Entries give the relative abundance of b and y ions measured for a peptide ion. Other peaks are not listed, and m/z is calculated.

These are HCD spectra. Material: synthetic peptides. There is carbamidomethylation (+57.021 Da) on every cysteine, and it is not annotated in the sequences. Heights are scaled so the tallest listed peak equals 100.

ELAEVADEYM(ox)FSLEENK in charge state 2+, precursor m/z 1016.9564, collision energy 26
{147.113, 7.7} [y1], {243.134, 23.1} [b2], {261.156, 26.9} [y2], {314.171, 30.8} [b3], {390.198, 30.8} [y3], {443.214, 61.5} [b4], {519.241, 42.3} [y4], {542.282, 42.3} [b5],
{613.319, 19.2} [b6], {632.325, 23.1} [y5], {719.357, 42.3} [y6], {728.346, 11.5} [b7], {795.853, 11.5} [y13^2], {857.389, 15.4} [b8], {860.375, 7.7} [y14^2], {866.425, 38.5} [y7],
{895.893, 11.5} [y15^2], {1013.461, 38.5} [y8], {1020.452, 11.5} [b9], {1167.487, 11.5} [b10], {1176.524, 53.9} [y9], {1305.567, 30.8} [y10], {1314.556, 7.7} [b11], {1420.594, 69.2} [y11],
{1491.631, 100.0} [y12], {1590.699, 23.1} [y13]

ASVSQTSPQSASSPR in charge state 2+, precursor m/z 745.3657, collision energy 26
{159.076, 3.0} [b2], {175.119, 2.0} [y1], {258.145, 5.0} [b3], {272.172, 15.0} [y2], {345.177, 11.0} [b4], {359.204, 11.0} [y3], {415.212, 3.0} [y8^2], {446.236, 18.0} [y4],
{458.728, 2.0} [y9^2], {473.235, 7.0} [b5], {517.273, 8.0} [y5], {573.281, 4.0} [y11^2], {574.283, 9.0} [b6], {604.305, 11.0} [y6], {616.797, 13.0} [y12^2], {661.315, 7.0} [b7],
{666.331, 6.0} [y13^2], {709.847, 2.0} [y14^2], {732.363, 2.0} [y7], {829.416, 100.0} [y8], {886.427, 2.0} [b9], {916.448, 62.0} [y9], {1017.496, 70.0} [y10], {1044.496, 3.0} [b11],
{1145.555, 18.0} [y11], {1232.587, 25.0} [y12]

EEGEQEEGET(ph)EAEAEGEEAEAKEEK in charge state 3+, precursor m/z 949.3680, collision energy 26
{147.113, 4.0} [y1], {259.092, 15.0} [b2], {276.155, 7.0} [y2], {316.114, 4.0} [b3], {405.198, 5.0} [y3], {445.157, 12.0} [b4], {533.293, 5.0} [y4], {560.262, 26.0} [y10^2],
{573.215, 13.0} [b5], {604.330, 8.0} [y5], {624.783, 13.0} [y11^2], {660.302, 18.0} [y12^2], {702.258, 7.0} [b6], {724.823, 11.0} [y13^2], {733.373, 9.0} [y6], {760.342, 15.0} [y14^2],
{804.410, 9.0} [y7], {824.863, 8.0} [y15^2], {831.300, 9.0} [b7], {915.370, 11.0} [y16^2], {933.452, 10.0} [y8], {979.891, 9.0} [y17^2], {1008.402, 100.0} [y18^2], {1062.495, 7.0} [y9],
{1072.923, 42.0} [y19^2], {1119.516, 25.0} [y10], {1137.444, 38.0} [y20^2], {1201.474, 14.0} [y21^2], {1248.559, 15.0} [y11], {1265.995, 7.0} [y22^2], {1294.506, 39.0} [y23^2], {1319.596, 11.0} [y12]

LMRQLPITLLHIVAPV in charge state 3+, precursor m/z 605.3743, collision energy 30
{118.086, 2.0} [y1], {215.139, 100.0} [y2], {265.149, 2.0} [b4^2], {286.176, 11.0} [y3], {370.218, 8.0} [b6^2], {477.284, 4.0} [b8^2], {529.292, 1.0} [b4], {533.826, 7.0} [b9^2],
{590.368, 5.0} [b10^2], {642.376, 8.0} [b5], {658.897, 63.0} [b11^2], {715.439, 43.0} [b12^2], {748.472, 6.0} [y7], {764.973, 39.0} [b13^2], {800.492, 47.0} [b14^2], {852.512, 3.0} [b7],
{953.560, 3.0} [b8], {962.603, 1.0} [y9], {1066.644, 3.0} [b9], {1179.728, 15.0} [b10]

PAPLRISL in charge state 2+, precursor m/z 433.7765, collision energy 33
{132.102, 6.0} [y1], {169.097, 20.0} [b2], {219.134, 2.0} [y2], {268.171, 1.0} [b5^2], {349.732, 25.0} [y6^2], {488.319, 7.0} [y4], {601.403, 14.0} [y5], {698.456, 100.0} [y6],
{769.493, 29.0} [y7]

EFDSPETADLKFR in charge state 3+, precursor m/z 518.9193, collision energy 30
{175.119, 7.0} [y1], {282.187, 13.0} [y4^2], {322.187, 7.0} [y2], {375.219, 2.0} [y6^2], {425.743, 11.0} [y7^2], {450.282, 8.0} [y3], {490.264, 11.0} [y8^2], {538.790, 100.0} [y9^2],
{563.366, 11.0} [y4], {582.306, 23.0} [y10^2], {639.820, 13.0} [y11^2], {678.393, 16.0} [y5], {749.430, 12.0} [y6], {850.478, 28.0} [y7], {979.521, 11.0} [y8], {1076.573, 2.0} [y9]